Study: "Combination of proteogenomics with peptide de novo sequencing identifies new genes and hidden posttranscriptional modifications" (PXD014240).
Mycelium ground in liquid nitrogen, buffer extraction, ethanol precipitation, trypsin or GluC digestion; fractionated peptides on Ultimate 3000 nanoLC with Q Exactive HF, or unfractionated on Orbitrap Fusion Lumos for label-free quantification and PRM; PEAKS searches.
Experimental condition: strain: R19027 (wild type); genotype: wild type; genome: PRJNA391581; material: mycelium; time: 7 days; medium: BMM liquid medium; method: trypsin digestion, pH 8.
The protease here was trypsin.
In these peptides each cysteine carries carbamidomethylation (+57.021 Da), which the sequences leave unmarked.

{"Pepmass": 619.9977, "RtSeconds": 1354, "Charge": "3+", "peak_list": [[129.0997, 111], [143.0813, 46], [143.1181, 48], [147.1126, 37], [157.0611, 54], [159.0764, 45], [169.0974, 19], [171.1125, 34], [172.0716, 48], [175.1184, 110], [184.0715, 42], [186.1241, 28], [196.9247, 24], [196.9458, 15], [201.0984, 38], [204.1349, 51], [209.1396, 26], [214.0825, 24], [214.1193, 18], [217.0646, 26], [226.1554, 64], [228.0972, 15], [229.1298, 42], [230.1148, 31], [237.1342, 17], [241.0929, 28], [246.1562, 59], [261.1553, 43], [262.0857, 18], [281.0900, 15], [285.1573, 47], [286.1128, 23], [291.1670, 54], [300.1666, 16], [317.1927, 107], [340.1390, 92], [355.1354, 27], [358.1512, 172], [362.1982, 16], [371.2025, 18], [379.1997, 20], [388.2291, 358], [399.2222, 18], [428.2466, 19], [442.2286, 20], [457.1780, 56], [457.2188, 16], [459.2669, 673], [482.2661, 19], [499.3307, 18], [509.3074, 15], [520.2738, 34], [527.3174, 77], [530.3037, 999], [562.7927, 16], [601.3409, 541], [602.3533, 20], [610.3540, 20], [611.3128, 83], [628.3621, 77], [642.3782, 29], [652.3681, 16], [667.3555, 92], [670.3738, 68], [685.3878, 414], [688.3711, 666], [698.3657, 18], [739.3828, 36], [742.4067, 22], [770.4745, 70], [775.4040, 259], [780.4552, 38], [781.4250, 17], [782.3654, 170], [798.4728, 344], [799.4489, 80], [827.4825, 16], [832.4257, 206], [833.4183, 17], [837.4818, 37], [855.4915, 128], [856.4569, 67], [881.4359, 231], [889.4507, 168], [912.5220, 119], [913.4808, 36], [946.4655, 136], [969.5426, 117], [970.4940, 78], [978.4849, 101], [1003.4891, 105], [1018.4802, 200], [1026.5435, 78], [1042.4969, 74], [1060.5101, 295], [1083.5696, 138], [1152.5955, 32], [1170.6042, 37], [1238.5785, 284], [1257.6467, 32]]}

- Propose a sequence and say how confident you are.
  KPTSITGIGGGGGSSAAAAAAR, 0.99

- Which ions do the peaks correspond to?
  175.1184 y(1) +R, 246.1562 y(2) +A, 317.1927 y(3) +A, 388.2291 y(4) +A, 459.2669 y(5) +A, 530.3037 y(6) +A, 601.3409 y(7) +A, 688.3711 y(8) +S, 775.4040 y(9) +S, 832.4257 y(10) +G, 889.4507 y(11) +G, 946.4655 y(12) +G, 1003.4891 y(13) +G, 1060.5101 y(14) +G, 226.1554 b(2) +KP, 527.3174 b(5) +TSI, 628.3621 b(6) +T, 685.3878 b(7) +G, 798.4728 b(8) +I, 855.4915 b(9) +G, 428.2466 b(9)++, 912.5220 b(10) +G, 969.5426 b(11) +G, 1026.5435 b(12) +G, 1083.5696 b(13) +G, 1170.6042 b(14) +S, 1257.6467 b(15) +S, 229.1298 y(2)-NH3, 300.1666 y(3)-NH3, 371.2025 y(4)-NH3, 379.1997 y(9)-H2O++, 1042.4969 y(14)-H2O, 509.3074 b(5)-H2O, 610.3540 b(6)-H2O, 780.4552 b(8)-H2O, 837.4818 b(9)-H2O, 1152.5955 b(14)-H2O, 833.4183 b(21)-H2O++, 770.4745 a(8), 143.0813 int(AA), 143.1181 int(GI-CO), 159.0764 int(TG), 171.1125 int(GI), 172.0716 int(GGG), 214.1193 int(AAA), 230.1148 int(SAA), 285.1573 int(GIGG), 399.2222 int(PTSI)
Looks chimeric with: GYHVDFGTASGK, charge 2, m/z 619.79; its peaks: 147.1126 y(1), 204.1349 y(2), 291.1670 y(3), 358.1512 b(3), 457.2188 b(4), 520.2738 y(6), 782.3654 y(8), 881.4359 y(9)